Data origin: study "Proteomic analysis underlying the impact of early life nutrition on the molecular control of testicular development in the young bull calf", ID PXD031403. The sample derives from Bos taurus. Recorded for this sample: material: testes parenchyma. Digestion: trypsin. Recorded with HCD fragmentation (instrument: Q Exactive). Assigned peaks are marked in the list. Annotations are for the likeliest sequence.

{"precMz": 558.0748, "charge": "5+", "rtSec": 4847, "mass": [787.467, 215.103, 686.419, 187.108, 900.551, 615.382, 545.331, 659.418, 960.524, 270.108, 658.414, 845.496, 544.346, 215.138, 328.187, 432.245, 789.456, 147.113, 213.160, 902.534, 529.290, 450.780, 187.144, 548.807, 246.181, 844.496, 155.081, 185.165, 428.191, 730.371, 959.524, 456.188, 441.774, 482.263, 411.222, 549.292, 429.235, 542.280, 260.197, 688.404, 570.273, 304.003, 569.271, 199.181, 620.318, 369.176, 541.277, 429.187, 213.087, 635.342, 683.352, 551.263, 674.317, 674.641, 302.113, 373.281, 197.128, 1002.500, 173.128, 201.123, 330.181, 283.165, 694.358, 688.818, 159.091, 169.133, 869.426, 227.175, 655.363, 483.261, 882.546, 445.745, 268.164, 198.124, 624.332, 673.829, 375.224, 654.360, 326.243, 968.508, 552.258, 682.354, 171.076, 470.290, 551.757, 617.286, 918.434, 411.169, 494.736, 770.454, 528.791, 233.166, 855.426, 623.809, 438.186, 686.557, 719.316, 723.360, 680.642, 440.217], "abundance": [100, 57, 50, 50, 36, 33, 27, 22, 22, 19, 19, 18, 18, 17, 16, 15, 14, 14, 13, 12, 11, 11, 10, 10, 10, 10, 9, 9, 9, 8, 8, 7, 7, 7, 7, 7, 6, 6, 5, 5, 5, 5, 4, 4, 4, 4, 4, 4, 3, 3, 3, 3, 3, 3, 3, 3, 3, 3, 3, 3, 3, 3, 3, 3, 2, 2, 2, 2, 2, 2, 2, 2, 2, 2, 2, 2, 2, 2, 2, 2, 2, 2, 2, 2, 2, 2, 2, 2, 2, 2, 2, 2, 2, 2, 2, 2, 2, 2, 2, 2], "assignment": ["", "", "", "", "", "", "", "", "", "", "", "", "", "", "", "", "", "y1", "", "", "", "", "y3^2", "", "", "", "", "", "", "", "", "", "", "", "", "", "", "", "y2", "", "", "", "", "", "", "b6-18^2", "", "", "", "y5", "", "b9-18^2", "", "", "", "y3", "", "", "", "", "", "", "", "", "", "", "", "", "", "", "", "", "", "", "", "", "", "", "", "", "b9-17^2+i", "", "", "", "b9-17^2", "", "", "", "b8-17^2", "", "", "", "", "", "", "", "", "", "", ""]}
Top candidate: QFDHLNHLNPDKFESTDLDM(+15.99)LIK
How sure: 60%
Close rivals: none